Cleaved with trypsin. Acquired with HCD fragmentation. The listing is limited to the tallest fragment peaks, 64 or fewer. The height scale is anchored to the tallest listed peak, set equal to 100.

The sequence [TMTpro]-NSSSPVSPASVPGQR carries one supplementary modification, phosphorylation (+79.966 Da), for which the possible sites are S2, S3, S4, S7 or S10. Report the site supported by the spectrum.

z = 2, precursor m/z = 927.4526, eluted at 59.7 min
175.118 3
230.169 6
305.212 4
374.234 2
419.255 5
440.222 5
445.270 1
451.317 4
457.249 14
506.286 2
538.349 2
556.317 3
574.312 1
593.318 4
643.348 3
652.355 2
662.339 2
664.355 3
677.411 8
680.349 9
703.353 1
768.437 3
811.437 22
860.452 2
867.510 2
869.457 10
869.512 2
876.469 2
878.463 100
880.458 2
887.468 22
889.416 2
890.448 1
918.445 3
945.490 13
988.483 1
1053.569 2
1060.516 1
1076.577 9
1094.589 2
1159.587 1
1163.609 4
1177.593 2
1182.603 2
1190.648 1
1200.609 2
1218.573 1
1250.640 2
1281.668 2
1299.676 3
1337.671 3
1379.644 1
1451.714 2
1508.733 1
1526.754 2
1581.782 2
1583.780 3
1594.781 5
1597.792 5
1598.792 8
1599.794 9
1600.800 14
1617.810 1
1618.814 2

Modification at S7 explains b4 at 680.349 and b6 at 876.469; modification at S4 does not. On the basis of y6 at 643.348 and y8 at 811.437, the site that fits is S7, not S10. The ions b3 at 593.318, b4 at 680.349 and b6 at 876.469 fit S7 and not S3. Site assignment: S7 ([TMTpro]-NSSSPVS[Phospho]PASVPGQR).

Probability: 99%
Peak identities: 878.463 = prec-H3PO4++; 811.437 = y8; 457.249 = y4; 945.490 = b7-H3PO4; 1076.577 = y11-H3PO4; 680.349 = b4; 440.222 = y4-NH3; 419.255 = b1; 593.318 = b3; 1163.609 = y12-H3PO4; 305.212 = tag ion; 556.317 = y5; 1299.676 = b11-H3PO4; 643.348 = y6; 1337.671 = y14-H3PO4; 175.118 = y1; 918.445 = prec-H2O++; 1250.640 = y13-H3PO4; 652.355 = a4; 876.469 = b6; 506.286 = b2; 662.339 = b4-H2O; 880.458 = y9-H3PO4; 1200.609 = b10-H3PO4; 1379.644 = b11-H2O